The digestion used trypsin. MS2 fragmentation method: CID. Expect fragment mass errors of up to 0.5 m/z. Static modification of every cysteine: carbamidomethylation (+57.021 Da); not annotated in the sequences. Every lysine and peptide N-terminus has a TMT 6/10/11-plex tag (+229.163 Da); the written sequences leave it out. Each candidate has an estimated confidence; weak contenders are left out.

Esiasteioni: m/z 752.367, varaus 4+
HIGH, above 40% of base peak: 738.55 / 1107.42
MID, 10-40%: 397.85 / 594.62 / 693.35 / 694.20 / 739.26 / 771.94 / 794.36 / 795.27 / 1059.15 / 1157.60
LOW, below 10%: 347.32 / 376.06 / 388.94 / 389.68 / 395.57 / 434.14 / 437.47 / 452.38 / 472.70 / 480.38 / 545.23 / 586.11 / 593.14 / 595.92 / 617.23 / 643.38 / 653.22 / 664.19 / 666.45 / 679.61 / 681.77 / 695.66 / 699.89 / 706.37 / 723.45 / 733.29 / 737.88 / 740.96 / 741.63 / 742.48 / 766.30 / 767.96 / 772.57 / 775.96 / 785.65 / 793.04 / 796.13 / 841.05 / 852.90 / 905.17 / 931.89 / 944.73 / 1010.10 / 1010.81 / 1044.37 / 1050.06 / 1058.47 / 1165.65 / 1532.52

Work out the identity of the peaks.
- 347.32: b4++
- 397.85: b5++
- 693.35: b4
- 723.45: y11-H2O++
- 738.55: y18+++
- 771.94: y19+++ or b12++
- 775.96: y12++
- 794.36: b5
- 795.27: b5 isotope
- 1010.10: y16++
- 1058.47: y17++
- 1107.42: y18++
- 1157.60: y19++

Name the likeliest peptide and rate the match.
SYNVTPPPIEESHPYFHEIYSDR - high

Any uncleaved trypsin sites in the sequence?
Count: 0.